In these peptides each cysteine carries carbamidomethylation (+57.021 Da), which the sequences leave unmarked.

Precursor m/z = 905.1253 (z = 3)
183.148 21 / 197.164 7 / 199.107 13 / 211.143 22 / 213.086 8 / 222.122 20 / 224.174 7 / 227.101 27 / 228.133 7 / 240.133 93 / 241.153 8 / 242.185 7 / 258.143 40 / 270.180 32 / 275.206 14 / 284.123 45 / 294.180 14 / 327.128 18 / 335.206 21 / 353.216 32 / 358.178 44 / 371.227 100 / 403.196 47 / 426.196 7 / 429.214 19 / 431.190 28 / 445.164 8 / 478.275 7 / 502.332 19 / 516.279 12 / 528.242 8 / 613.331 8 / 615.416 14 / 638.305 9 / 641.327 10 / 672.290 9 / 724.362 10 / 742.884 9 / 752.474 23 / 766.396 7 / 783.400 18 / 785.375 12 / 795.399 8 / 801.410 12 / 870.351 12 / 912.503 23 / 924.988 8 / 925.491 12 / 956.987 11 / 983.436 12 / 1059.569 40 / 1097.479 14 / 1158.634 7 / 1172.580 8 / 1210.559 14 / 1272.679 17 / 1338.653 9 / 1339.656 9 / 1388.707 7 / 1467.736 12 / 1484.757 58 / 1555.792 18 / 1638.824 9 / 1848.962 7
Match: EKLPEGFPLM[+15.9949]APDNVFCHLNLKK
Confidence in the match: near certain, 99%
Alternative assignments: none in contention
Molecular formula: C123H193N31O34S2
Calculated monoisotopic mass: 2712.3768 Da
Intensity explained: 74%
Cleavages seen: 13 of 22
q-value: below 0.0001
Source protein: GCN5-related N-acetyltransferase (Fjoh_4033, A5FCN2)
Location: 141-163
Protein's organism: Flavobacterium johnsoniae
Order not fixed by the main ion series: E1-K2, P4-F7, P8-M10, P12-D13, N20-L21
Ions assigned:
int(LP-28)	183.148
int(PE-28)	199.107
int(LP)	211.143
int(PD)	213.086
int(PE)	227.101
int(LN)	228.133
b2-18	240.133
int(KL)	242.185
b2	258.143
y2	275.206
int(PEG)	284.123
int(PDN)	327.128
b3-18	353.216
int(PLM[+15.9949])	358.178
b3	371.227
int(PDNV)	426.196
int(PLM[+15.9949]A)	429.214
int(PEGF)	431.190
int(FCH)	445.164
int(HLNL)	478.275
y4	502.332
int(PEGFP)	528.242
y5	615.416
int(PEGFPL)	641.327
y12^2	742.884
y6	752.474
b7-18	783.400
b7	801.410
y7	912.503
y16-64^2	924.988
y16-64^2 isotope	925.491
y16^2	956.987
y8	1059.569
y9	1158.634
y10	1272.679
y12-17	1467.736
y12	1484.757
y13	1555.792
y14-64	1638.824
y16-64	1848.962

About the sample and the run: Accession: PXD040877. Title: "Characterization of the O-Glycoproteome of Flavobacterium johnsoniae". Source species: Flavobacterium johnsoniae UW101. Recorded for this sample: strain: UW101; material: soluble fraction; extract: SDS-PAGE gel bands, trypsin digest. The proteins were cleaved with trypsin. Data acquired on Orbitrap Fusion Lumos.